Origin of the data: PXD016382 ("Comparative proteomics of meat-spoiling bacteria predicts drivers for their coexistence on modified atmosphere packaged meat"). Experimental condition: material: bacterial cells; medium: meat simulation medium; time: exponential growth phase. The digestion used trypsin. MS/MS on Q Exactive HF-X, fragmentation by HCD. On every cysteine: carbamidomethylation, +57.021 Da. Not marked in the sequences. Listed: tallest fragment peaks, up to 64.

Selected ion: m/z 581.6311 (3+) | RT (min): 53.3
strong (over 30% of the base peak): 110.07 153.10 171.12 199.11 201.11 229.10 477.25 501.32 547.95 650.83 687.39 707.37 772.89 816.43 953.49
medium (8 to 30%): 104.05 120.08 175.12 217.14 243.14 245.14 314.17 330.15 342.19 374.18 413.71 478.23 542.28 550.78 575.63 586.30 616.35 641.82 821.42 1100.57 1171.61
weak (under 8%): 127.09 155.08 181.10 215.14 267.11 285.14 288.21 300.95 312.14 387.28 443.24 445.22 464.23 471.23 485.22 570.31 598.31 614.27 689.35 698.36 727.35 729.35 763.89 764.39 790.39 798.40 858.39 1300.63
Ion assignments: 175.12 -> y1 +R, 288.21 -> y2 +L, 387.28 -> y3 +V, 501.32 -> y4 +N, 616.35 -> y5 +D, 687.39 -> y6 +A, 816.43 -> y7 +E, 953.49 -> y8 +H, 477.25 -> y8++, 1100.57 -> y9 +F, 550.78 -> y9++, 1171.61 -> y10 +A, 586.30 -> y10++, 650.83 -> y11++ +E, 707.37 -> y12++ +L, 772.89 -> y13++ +M, 821.42 -> y14++ +P, 547.95 -> y14+++, 199.11 -> b2 +TP, 330.15 -> b3 +M, 443.24 -> b4 +L, 790.39 -> b7 +EAF, 464.23 -> b8++ +H, 542.28 -> y9-NH3++, 641.82 -> y11-H2O++, 698.36 -> y12-H2O++, 763.89 -> y13-H2O++, 181.10 -> b2-H2O, 312.14 -> b3-H2O, 171.12 -> a2, 575.63 -> p-H2O+++, 201.11 -> internal-PM-CO, 215.14 -> internal-LE-CO, 217.14 -> internal-ML-CO, 229.10 -> internal-PM, 243.14 -> internal-LE, 245.14 -> internal-ML, 267.11 -> internal-HE, 285.14 -> internal-FH, 314.17 -> internal-LEA, 342.19 -> internal-PML, 374.18 -> internal-MLE, 445.22 -> internal-MLEA, 471.23 -> internal-PMLE, 485.22 -> internal-EAFH, 104.05 -> imm(M), 110.07 -> imm(H), 120.08 -> imm(F), 764.39 -> y13-H2O++ isotope
Proposed peptide: TPMLEAFHEADNVLR (0.99)
Modifications: none; Error: +14.7 ppm; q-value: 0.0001; Precursor neutral mass: 1741.871 Da; Residues whose order the peaks leave open: none